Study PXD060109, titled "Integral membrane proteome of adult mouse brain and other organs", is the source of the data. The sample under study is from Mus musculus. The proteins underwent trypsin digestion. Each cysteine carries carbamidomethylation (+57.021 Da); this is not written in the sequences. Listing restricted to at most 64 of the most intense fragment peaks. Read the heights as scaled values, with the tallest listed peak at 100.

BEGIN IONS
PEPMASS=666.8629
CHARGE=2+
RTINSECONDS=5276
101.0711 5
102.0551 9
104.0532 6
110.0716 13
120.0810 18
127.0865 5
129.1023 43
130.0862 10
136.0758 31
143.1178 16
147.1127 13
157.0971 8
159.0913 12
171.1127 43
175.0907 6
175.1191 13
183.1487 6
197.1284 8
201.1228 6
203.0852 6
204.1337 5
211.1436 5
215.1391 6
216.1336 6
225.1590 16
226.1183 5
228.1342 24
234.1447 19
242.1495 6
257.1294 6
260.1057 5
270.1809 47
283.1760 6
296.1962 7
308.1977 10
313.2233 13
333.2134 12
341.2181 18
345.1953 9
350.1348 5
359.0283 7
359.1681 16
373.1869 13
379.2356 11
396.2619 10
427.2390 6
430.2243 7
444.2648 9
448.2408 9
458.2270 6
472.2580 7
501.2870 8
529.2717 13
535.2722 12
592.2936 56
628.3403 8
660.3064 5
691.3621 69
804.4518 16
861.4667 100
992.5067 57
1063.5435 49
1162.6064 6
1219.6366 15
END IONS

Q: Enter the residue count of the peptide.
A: 14 amino acid residues.

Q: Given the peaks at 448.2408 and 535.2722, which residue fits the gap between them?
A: The residue mass of serine (S) is 87.0320, which matches the gap of 87.0314.

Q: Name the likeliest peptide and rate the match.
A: IGVAMGIVGSDVSK, near certain, 99%

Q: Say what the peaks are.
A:
104.0532,M immonium
129.1023,y1-H2O
130.0862,y1-NH3
143.1178,a2
147.1127,y1
157.0971,int(GV)
171.1127,b2
175.0907,int(AM-CO)
203.0852,int(AM)
216.1336,y2-H2O
228.1342,int(GVA)
234.1447,y2
260.1057,int(AMG)
270.1809,b3
313.2233,a4
333.2134,y3
341.2181,b4
444.2648,a5
448.2408,y4
472.2580,b5
535.2722,y5
592.2936,y6
691.3621,y7
804.4518,y8
861.4667,y9
992.5067,y10
1063.5435,y11
1162.6064,y12
1219.6366,y13

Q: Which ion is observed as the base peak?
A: The ion observed at m/z 861.4667 is y9. It represents the last 9 residues (GIVGSDVSK), charge 1+.

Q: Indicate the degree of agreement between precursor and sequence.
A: The mass error is -0.5 ppm, as the calculated m/z is 666.8632.